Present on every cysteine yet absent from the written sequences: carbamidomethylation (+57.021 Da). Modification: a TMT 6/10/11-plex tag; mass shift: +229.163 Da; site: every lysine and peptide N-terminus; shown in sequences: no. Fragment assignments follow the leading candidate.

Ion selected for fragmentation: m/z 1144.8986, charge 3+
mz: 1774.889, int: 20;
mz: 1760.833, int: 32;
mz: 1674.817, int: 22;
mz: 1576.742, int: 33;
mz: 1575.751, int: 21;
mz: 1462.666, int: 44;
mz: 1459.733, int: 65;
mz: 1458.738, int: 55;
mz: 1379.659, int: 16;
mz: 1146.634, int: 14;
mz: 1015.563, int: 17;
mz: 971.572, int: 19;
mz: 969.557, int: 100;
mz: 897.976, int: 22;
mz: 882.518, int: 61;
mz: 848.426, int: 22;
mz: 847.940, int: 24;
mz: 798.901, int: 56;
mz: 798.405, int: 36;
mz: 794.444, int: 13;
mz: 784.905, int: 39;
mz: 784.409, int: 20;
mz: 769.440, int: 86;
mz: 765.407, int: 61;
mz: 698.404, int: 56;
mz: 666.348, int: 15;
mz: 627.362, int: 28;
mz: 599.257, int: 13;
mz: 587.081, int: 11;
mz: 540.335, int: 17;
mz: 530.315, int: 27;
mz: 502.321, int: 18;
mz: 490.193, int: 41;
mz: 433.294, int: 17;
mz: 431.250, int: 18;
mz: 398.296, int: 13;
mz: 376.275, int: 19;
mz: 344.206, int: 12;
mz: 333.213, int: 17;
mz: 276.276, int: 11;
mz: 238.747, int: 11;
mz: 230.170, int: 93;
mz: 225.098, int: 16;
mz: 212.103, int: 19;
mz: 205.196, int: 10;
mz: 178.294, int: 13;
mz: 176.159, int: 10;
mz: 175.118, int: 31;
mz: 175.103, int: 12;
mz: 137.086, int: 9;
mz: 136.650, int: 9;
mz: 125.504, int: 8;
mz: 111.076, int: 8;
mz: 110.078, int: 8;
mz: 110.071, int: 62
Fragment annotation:
969.557: b8
230.170: cleaved tag
769.440: b6
1459.733: b12 13C
110.071: imm. H
765.407: y7
882.518: b7
698.404: b5
798.901: b13++ 13C
1458.738: b12
1462.666: y15-CH4SO
490.193: internal PNYD
798.405: b13++
1576.742: y16-CH4SO 13C
175.118: y1
627.362: b4
847.940: b14++
1575.751: y16-CH4SO
212.103: internal PN
540.335: b3
666.348: y6
398.296: a2
111.076: imm. H 13C
Interpretation: PVNSAALSPNYDHVVLGGGQEAM(ox)DVTTTSTR (confidence 0.90)
Modifications: oxidation on M23 | Elemental formula: C142[13C]4H235N40[15N]O52S | Calculated mass: 3431.6830 Da | Share of listed intensity explained: 66% | Bonds covered: 12 of 30 | Observed mass: 3431.674 Da

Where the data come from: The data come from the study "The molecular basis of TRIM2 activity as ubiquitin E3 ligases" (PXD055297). The study's record names Homo sapiens and Mus musculus. Experimental condition: method: TMT isobaric labelling, high pH reversed-phase fractionation, nanoLC-MS/MS DDA; fraction: fraction 10. Digestion of the proteins employed trypsin. The fragmentation method was HCD.